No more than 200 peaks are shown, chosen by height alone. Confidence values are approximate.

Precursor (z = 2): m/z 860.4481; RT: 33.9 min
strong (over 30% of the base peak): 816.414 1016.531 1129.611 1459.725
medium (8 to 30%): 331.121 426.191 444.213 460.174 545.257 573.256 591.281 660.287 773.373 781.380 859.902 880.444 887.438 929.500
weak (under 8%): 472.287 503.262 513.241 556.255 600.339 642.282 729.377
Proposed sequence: FLSNEISISEQDIPK
Match probability: 99%
Modifications: none
Matched intensity: 64%
Bonds covered: 7 of 14
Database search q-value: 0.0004
Source protein: Transcription termination factor MTEF1, chloroplastic (MTERF1, Q84X53)
Location: 107-121
Fragment matches: 444.213 int LSNE, 591.281 b5, 600.339 y5, 729.377 y6, 816.414 y7, 929.500 y8, 1016.531 y9, 1129.611 y10, 1459.725 y13

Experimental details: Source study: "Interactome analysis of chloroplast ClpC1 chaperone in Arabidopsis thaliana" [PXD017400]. The sample comes from Arabidopsis thaliana. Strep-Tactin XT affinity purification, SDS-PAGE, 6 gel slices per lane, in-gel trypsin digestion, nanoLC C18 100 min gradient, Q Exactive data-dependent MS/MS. Experimental condition: material: rosette leaf, StrepTactin affinity eluate. Enzyme: trypsin. Note that the instrument was Q Exactive.